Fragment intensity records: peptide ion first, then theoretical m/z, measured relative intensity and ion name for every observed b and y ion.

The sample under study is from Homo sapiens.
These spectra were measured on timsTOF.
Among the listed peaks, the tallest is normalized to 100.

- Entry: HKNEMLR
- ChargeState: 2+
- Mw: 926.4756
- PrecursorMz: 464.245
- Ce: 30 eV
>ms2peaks
288.203;67 y2,
419.243;66 y3,
509.247;69 b4,
548.286;71 y4,
662.329;100 y5,
753.371;58 b6,
790.424;100 y6

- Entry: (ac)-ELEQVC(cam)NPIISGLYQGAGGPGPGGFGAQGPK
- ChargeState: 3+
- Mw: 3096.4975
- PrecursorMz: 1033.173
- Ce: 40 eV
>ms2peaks
535.275;63 y12²⁺,
557.304;68 y6,
801.887;79 y18²⁺,
915.468;24 y10,
1069.542;39 y12,
1126.564;62 y13,
1183.585;100 y14,
1311.644;54 y16,
1439.703;28 y17

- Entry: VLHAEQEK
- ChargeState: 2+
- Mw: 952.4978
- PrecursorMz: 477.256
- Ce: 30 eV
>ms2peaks
350.219;100 b3,
404.214;65 y3,
533.257;62 y4,
604.294;62 y5,
741.353;90 y6,
854.437;10 y7

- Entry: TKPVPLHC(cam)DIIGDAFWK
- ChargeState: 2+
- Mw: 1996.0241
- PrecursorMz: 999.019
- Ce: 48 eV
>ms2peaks
333.192;12 y2,
426.271;69 b4,
523.324;66 b5,
551.298;66 y4,
933.497;68 b8,
949.514;100 y8,
1224.572;82 y10,
1274.693;37 b11

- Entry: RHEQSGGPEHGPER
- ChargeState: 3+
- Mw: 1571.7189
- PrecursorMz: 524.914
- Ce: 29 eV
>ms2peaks
298.151;54 y5²⁺,
376.675;35 b7²⁺,
401.214;66 y3,
411.199;35 y7²⁺,
423.210;27 b3,
439.709;70 y8²⁺,
458.236;92 y4,
551.268;31 b4,
558.253;17 b10²⁺,
586.763;39 b11²⁺,
595.295;38 y5,
640.287;4 y12²⁺,
695.322;57 b6,
699.811;27 b13²⁺,
708.816;28 y13²⁺,
724.337;18 y6,
752.343;100 b7,
821.390;28 y7,
878.411;28 y8,
935.433;34 y9,
978.439;6 b9,
1022.465;65 y10

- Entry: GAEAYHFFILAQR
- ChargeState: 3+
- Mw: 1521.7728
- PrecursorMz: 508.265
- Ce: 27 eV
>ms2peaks
374.215;59 y3,
487.299;44 y4,
516.293;42 y8²⁺,
600.383;48 y5,
633.343;14 y10²⁺,
747.451;40 y6,
894.520;35 y7,
1031.578;100 y8

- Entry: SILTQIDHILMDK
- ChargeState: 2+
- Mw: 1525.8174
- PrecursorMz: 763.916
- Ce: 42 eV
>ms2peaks
201.123;48 b2,
262.140;100 y2,
314.207;48 b3,
393.180;97 y3,
415.255;38 b4,
506.264;42 y4,
543.314;67 b5,
619.348;38 y5,
656.398;26 b6,
756.407;71 y6,
771.425;53 b7,
871.434;27 y7,
908.484;18 b8,
984.518;32 y8,
1021.568;34 b9,
1112.577;30 y9,
1134.652;47 b10,
1213.625;61 y10,
1326.709;23 y11,
1380.719;12 b12

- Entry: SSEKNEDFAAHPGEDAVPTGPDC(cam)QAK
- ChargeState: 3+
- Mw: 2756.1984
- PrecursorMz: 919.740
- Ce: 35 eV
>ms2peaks
608.765;76 b11²⁺,
718.319;49 y6,
771.349;63 y15²⁺,
807.837;60 b15²⁺,
839.878;88 y16²⁺,
875.397;100 y17²⁺,
892.890;67 b17²⁺,
973.441;32 y9,
991.940;70 b19²⁺,
1041.963;96 y20²⁺,
1079.464;71 b10,
1163.506;59 y22²⁺,
1216.523;24 b11

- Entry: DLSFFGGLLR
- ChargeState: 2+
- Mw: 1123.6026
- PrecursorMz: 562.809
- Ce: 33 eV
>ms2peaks
229.118;17 b2,
288.203;15 y2,
316.150;22 b3,
401.287;18 y3,
458.309;15 y4,
463.219;22 b4,
515.330;84 y5,
662.398;100 y6,
809.467;39 y7,
896.499;67 y8

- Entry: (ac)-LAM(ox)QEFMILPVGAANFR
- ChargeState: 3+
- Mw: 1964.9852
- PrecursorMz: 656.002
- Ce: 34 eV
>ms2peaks
322.187;49 y2,
416.227;18 y8²⁺,
436.230;34 y3,
472.769;67 y9²⁺,
507.267;41 y4,
578.305;37 y5,
635.326;6 y6,
734.394;67 y7,
831.447;100 y8,
944.531;74 y9

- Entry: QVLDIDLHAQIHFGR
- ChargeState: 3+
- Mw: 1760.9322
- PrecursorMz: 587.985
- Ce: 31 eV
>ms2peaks
379.209;42 y3,
414.727;34 y7²⁺,
456.245;29 b4,
483.257;69 y8²⁺,
516.268;19 y4,
597.312;46 y10²⁺,
629.352;53 y5,
653.854;76 y11²⁺,
684.356;15 b6,
711.368;50 y12²⁺,
757.410;100 y6,
767.910;57 y13²⁺,
828.448;30 y7,
965.506;24 y8

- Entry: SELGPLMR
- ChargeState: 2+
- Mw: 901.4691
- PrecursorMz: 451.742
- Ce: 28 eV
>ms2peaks
217.082;20 b2,
306.159;5 y2,
516.296;100 y4,
573.318;88 y5,
686.402;57 y6,
815.444;47 y7

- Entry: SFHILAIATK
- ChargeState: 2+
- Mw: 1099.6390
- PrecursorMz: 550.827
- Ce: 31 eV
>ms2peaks
248.160;25 y2,
319.198;4 y3,
372.167;16 b3,
432.282;20 y4,
485.251;16 b4,
503.319;47 y5,
598.335;39 b5,
616.403;100 y6,
669.372;29 b6,
729.487;94 y7,
782.456;76 b7,
853.493;19 b8,
866.546;93 y8,
954.541;17 b9

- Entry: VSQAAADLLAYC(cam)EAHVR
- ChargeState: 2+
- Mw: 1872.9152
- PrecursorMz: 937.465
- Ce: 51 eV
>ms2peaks
315.166;88 b3,
386.203;74 b4,
411.246;53 y3,
457.241;49 b5,
482.283;100 y4,
611.326;36 y5,
643.305;38 b7,
756.389;82 b8,
771.357;98 y6,
869.473;51 b9,
934.420;65 y7,
1005.457;72 y8,
1118.541;91 y9,
1231.625;34 y10,
1346.652;46 y11,
1463.683;29 b14,
1488.726;46 y13,
1559.764;22 y14